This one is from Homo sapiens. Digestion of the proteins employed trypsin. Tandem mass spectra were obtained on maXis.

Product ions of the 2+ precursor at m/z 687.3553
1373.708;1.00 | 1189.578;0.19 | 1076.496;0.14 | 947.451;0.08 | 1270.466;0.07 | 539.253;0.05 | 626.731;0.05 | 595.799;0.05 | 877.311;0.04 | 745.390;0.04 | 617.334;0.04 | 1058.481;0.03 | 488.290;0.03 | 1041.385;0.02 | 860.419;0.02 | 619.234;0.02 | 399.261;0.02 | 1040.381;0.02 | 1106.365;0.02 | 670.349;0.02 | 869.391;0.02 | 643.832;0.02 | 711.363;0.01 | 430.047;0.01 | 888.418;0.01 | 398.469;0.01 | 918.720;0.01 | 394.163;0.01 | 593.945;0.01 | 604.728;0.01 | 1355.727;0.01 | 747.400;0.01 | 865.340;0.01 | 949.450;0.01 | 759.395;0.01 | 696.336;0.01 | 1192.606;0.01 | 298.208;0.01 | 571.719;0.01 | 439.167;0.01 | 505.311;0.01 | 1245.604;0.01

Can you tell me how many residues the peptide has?
12 residues long.

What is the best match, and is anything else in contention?
* AIIESDQEQGRK - 99%

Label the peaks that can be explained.
1189.578: y10, 1076.496: y9, 947.451: y8, 745.390: y6, 617.334: y5, 1058.481: y9-18, 488.290: y4, 860.419: y7, 869.391: b8-17, 298.208: b3